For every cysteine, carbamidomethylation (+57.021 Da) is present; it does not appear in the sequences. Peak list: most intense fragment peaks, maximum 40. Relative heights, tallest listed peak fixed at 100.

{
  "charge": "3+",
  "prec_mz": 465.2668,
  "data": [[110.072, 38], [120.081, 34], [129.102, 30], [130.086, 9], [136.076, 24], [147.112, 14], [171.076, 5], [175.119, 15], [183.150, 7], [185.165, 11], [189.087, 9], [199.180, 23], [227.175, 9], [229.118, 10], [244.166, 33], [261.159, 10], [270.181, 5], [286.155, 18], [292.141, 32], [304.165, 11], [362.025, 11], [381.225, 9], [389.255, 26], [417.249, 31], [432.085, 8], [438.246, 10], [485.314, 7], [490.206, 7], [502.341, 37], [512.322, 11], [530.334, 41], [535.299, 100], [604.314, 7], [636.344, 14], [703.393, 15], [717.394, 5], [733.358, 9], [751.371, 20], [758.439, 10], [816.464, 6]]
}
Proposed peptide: [Formyl]-KFLLIDTPGHPK 85% / something else 15%
Modifications: formylation on the N-terminus; Precursor mass error: +1.5 ppm; Share of listed intensity explained: 81%; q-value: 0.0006; From protein: Signal recognition particle receptor subunit beta (SMACR_09603, A0A8S8ZKY3); Neutral mass: 1392.779 Da
Fragment annotation: 147.112 (y1 +K); 244.166 (y2 +P); 381.225 (y3 +H); 438.246 (y4 +G); 535.299 (y5 +P); 636.344 (y6 +T); 751.371 (y7 +D); 304.165 (b2 +[Formyl]-KF); 417.249 (b3 +L); 530.334 (b4 +L); 758.439 (b6 +ID); 130.086 (y1-NH3); 733.358 (y7-H2O); 286.155 (b2-H2O); 512.322 (b4-H2O); 129.102 (a1); 389.255 (a3); 502.341 (a4); 199.180 (LL-CO internal); 227.175 (LL internal); 229.118 (ID internal); 261.159 (FL internal); 292.141 (PGH internal); 110.072 (Imm-H); 120.081 (Imm-F)

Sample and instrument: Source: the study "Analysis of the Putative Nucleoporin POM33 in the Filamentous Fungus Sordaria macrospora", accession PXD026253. The sample is from Sordaria macrospora. Conditions of this sample: material: mycelium; medium: biomalt maize medium (BMM), liquid; time: 3 days growth; extract: anti-TagRFP-T pulldown, in-gel tryptic digest. Digestion enzyme: trypsin. Instrument used: Q Exactive HF. These are deconvoluted peaks, so an ion of higher charge, the precursor included, can appear at its 1+ m/z.